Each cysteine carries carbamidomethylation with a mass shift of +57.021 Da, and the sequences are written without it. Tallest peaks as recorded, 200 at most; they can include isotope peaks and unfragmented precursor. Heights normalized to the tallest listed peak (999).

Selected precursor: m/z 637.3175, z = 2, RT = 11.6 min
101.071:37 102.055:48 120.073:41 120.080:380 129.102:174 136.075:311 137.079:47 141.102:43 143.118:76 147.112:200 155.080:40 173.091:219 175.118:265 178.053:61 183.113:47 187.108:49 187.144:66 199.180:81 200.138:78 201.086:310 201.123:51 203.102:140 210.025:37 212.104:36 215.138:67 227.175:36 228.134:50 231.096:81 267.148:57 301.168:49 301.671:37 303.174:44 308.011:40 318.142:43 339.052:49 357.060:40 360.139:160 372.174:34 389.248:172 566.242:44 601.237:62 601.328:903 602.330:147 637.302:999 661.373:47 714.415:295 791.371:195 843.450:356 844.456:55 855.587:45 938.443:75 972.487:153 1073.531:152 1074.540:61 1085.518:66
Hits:
1. AETEELPDITR, 99%
Molecular formula: C53H88N14O22; Mass error: +0.5 ppm; Cleavages seen: 7 of 10; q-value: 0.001; Precursor neutral mass: 1272.620 Da; Order not fixed by the main ion series: A1-E2, P7-D8, I9-T10
What each peak is:
imm E 102.055
a(2) 173.091
y(1) 175.118
int. IT-CO 187.144
b(2) 201.086
int. ET-CO 203.102
int. IT 215.138
int. ET 231.096
y(5)^2 301.168
y(5)^2+i 301.671
int. ETE 360.139
int. EEL 372.174
y(3) 389.248
y(5) 601.328
y(5)+i 602.330
y(6) 714.415
y(7) 843.450
y(7)+i 844.456
y(8) 972.487
y(9) 1073.531
y(9)+i 1074.540

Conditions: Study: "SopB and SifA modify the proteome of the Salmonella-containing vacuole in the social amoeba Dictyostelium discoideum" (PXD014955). Species listed for the study: Dictyostelium discoideum and Salmonella enterica subsp. enterica serovar Typhimurium str. 14028S. Experimental condition: fraction: gel slice 4. Cleaved with trypsin. Setup: Q Exactive, HCD.